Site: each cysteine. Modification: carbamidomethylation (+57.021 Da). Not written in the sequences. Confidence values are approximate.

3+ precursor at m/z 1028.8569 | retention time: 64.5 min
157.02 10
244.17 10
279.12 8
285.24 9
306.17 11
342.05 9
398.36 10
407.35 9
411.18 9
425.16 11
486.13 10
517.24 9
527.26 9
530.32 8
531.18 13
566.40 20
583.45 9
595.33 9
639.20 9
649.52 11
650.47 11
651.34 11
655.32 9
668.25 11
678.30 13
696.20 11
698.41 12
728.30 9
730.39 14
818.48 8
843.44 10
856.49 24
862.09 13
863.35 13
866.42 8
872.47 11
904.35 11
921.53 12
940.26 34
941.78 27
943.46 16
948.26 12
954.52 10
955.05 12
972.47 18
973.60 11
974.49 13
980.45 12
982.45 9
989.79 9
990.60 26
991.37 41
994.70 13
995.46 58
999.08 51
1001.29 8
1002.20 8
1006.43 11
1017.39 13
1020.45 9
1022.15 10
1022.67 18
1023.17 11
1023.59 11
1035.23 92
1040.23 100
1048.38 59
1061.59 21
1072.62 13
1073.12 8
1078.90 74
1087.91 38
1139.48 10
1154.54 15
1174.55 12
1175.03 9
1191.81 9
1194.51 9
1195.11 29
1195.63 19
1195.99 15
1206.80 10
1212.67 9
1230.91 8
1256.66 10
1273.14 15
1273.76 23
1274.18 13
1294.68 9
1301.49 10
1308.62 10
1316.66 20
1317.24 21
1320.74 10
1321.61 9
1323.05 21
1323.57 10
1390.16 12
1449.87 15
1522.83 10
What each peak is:
244.17  y2
306.17  b3
566.40  y5
595.33  y11++
990.60  y9
1022.15  y20++
1023.17  precursor-H2O+++
1048.38  b21++
1061.59  y10
1072.62  y21++
1087.91  b22-H2O++
1195.11  y23++
1273.14  y25++
1308.62  b26++
1316.66  y26++
1390.16  y27++
Putative peptide: FGTFSGVNMTVEGVAAQAQQAPTPEPPKPK (90%)
Mods: none
Molecular formula: C137H214N36O43S
Error: +3.3 ppm
Matched intensity: 19%
Backbone bonds with an ion: 12 of 29
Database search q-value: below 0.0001
Protein: Trans-sialidase (Nmar_0558, A9A241)
Residues: 207-236
Taxon: Nitrosopumilus maritimus
Precursor neutral mass: 3083.549 Da
Order not shown by the fragments: F1-T3, G6-V7, N8-M9, V11-Q19, P22-E25, P27-K28, P29-K30

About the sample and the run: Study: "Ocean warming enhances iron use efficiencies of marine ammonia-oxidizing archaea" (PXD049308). The sample analysed here came from Nitrosopumilus maritimus SCM1. Recorded for this sample: strain: SCM1; material: whole cells; medium: trace metal clean medium with 1 mM ammonia. Protease for the digest: trypsin. Instrument: Orbitrap Fusion. Low-resolution MS/MS; allow 0.5 m/z on fragment masses.